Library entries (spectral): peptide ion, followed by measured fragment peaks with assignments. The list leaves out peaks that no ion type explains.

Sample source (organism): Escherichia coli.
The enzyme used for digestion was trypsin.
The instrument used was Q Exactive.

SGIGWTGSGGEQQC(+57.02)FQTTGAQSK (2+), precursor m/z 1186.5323
216.134 / 0.073 y2-H2O; 230.113 / 0.079 int(QT); 234.145 / 0.558 y2; 244.108 / 0.311 int(GW); 258.146 / 0.092 b3
315.166 / 0.358 b4; 344.193 / 0.128 y3-H2O; 345.177 / 0.076 y3-NH3; 362.204 / 0.441 y3; 433.241 / 0.249 y4
473.250 / 0.547 a5; 483.239 / 0.067 b5-H2O; 490.263 / 0.974 y5; 501.244 / 0.232 b5; 584.282 / 0.119 b6-H2O
591.310 / 0.713 y6; 602.293 / 0.128 b6; 641.303 / 0.119 b7-H2O; 692.358 / 1.000 y7; 803.385 / 0.133 y8-NH3
820.416 / 0.291 y8; 967.482 / 0.492 y9; 1127.504 / 0.741 y10; 1255.572 / 0.136 y11; 1366.601 / 0.139 y12-NH3
1383.642 / 0.223 y12; 1512.671 / 0.085 y13; 1569.680 / 0.208 y14; 1626.707 / 0.510 y15; 1713.749 / 0.125 y16
1770.765 / 0.681 y17; 1871.828 / 0.401 y18
Confidence in the match: 0.99